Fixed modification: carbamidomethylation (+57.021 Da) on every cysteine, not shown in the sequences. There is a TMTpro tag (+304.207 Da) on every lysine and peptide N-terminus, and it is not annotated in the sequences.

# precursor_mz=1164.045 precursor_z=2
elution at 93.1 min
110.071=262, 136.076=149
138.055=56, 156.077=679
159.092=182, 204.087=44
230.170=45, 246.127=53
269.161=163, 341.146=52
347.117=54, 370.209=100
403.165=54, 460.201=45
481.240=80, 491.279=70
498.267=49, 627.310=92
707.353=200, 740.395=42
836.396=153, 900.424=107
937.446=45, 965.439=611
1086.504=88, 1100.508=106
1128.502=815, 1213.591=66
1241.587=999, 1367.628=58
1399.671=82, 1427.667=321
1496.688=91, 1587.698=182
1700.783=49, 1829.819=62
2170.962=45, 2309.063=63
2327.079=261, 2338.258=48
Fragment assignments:
156.077,y1
269.161,y2
370.209,y3
498.267,y4
627.310,y5
740.395,y6
900.424,y7
1086.504,y8
491.279,b2
707.353,b4
836.396,b5
965.439,b6
1128.502,b7
1241.587,b8
1427.667,b9
1587.698,b10
1700.783,b11
1829.819,b12
481.240,y4-NH3
937.446,a6
1100.508,a7
1213.591,a8
1399.671,a9
2327.079,precursor
347.117,int. WC
403.165,int. CIE
460.201,int. LWC
110.071,H immonium
136.076,Y immonium
159.092,W immonium
Match: GETDEEYLWCIEQTLH (near certain)
Modifications: only the fixed ones
Chemical formula: C96[13C]7H152N22[15N]2O35S
Monoisotopic mass: 2326.0748 Da
Explained intensity: 92%
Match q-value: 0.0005
Measured neutral mass: 2326.075 Da
Order taken from the database: G1-E2, T3-D4

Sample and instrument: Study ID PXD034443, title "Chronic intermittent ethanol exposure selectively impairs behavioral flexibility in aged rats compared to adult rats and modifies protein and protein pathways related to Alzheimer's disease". The sample derives from Rattus norvegicus. The protein sample was treated with trypsin for digestion. Source instrument: Q Exactive HF.